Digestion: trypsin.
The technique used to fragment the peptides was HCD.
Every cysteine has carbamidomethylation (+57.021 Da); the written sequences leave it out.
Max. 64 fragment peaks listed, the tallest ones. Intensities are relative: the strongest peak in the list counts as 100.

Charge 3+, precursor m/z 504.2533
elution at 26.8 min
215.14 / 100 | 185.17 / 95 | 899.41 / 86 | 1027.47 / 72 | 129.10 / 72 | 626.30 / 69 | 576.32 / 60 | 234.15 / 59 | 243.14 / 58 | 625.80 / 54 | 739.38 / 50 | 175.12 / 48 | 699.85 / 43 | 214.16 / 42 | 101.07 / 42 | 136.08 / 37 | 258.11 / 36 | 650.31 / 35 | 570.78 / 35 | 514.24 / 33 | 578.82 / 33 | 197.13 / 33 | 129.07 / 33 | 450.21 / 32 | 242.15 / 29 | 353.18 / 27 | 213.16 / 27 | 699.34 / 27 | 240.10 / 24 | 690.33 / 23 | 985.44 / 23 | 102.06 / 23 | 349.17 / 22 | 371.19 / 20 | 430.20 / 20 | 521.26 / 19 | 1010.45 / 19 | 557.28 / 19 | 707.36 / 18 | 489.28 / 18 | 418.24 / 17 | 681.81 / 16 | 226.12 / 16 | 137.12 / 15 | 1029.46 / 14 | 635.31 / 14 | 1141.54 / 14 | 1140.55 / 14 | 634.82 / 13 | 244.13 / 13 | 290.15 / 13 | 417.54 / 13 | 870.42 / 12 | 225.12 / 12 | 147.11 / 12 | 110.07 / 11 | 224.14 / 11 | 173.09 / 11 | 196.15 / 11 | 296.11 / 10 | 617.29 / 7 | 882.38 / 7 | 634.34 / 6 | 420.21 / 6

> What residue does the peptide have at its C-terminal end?
R, arginine.

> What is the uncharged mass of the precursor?
Evaluating 3 × (m/z − 1.00728) gives 1509.738 Da.

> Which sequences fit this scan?
IEQIQCYSAKDR - 0.99

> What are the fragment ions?
215.14 a2
899.41 y7
1027.47 y8
626.30 y10-17^2
576.32 y5
243.14 b2
625.80 y10-18^2
739.38 y6
175.12 y1
214.16 int QI-28
101.07 immonium Q
136.08 immonium Y
258.11 int EQ
570.78 y9^2
514.24 y8^2
450.21 y7^2
242.15 int QI
353.18 b3-18
699.34 y11^2
240.10 int EQ-18
690.33 y11-18^2
102.06 immonium E
371.19 b3
1010.45 y8-17
489.28 y4
418.24 y3
1140.55 y9
634.82 y10^2
244.13 int KD
290.15 y2
225.12 b2-18
882.38 y7-17

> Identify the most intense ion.
You are looking at a2 at m/z 215.14, which corresponds to the first 2 residues (IE), charge 1+, minus CO.